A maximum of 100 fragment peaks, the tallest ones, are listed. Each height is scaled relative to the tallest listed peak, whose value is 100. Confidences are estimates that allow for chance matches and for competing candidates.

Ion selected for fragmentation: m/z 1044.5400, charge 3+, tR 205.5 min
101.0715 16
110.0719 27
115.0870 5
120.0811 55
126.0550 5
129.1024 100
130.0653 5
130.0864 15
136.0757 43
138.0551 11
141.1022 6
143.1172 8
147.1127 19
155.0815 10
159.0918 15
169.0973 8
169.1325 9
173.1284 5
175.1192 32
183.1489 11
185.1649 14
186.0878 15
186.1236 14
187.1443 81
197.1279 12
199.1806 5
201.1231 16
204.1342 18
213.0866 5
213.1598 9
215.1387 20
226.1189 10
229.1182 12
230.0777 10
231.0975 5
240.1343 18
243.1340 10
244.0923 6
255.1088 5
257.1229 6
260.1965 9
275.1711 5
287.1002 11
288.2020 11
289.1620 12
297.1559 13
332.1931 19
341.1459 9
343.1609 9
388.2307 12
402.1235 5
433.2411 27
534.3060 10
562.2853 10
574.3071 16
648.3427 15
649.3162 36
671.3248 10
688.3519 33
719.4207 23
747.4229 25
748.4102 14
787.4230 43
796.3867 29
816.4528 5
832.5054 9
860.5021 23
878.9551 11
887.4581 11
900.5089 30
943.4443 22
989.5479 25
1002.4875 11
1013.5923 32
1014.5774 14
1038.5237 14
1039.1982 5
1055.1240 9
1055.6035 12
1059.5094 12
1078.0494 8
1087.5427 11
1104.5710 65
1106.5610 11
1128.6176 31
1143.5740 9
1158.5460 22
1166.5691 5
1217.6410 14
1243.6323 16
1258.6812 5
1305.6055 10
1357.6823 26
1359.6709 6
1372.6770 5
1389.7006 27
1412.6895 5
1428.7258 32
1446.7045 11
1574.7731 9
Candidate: RYTLNVLEDLGDGQKANDDIIVNWVNR via the M+1 peak [very likely]
Molecular formula: C136H216N40O45 | Calculated mass: 3129.5843 Da | Explained intensity: 55% | From protein: Plastin-3 (PLS3, P13797) | Protein positions: 504-530
Identified fragments: 175.1192 y(1), 289.1620 y(2), 388.2307 y(3), 574.3071 y(4), 688.3519 y(5), 787.4230 y(6), 900.5089 y(7), 1013.5923 y(8), 1128.6176 y(9), 1243.6323 y(10), 1357.6823 y(11), 1428.7258 y(12), 534.3060 b(4), 648.3427 b(5), 747.4229 b(6), 860.5021 b(7), 989.5479 b(8), 1104.5710 b(9), 1217.6410 b(10), 1389.7006 b(12), 1446.7045 b(13), 1574.7731 b(14), 887.4581 b(16)(2+), 1059.5094 b(19)(2+), 671.3248 y(5)-NH3, 1087.5427 b(9)-NH3, 1372.6770 b(12)-NH3, 878.9551 b(16)-NH3(2+), 719.4207 a(6), 832.5054 a(7), 1038.5237 p-NH3(3+), 185.1649 internal-VL-CO, 186.0878 internal-GQ, 187.1443 internal-TL-CO, 197.1279 internal-TL-H2O, 201.1231 internal-DL-CO, 213.1598 internal-VL, 215.1387 internal-TL, 229.1182 internal-DL, 230.0777 internal-ND, 243.1340 internal-LE, 343.1609 internal-LGDG, 101.0715 imm(Q), 136.0757 imm(Y), 159.0918 imm(W)

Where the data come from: This one is from Homo sapiens. Experimental condition: material: primary fibroblasts; treatment: interleukin 1-beta; extract: cytoplasmic fraction; method: Q Exactive, data-dependent, label-free. Cleaved with trypsin. Spectra were acquired by HCD fragmentation.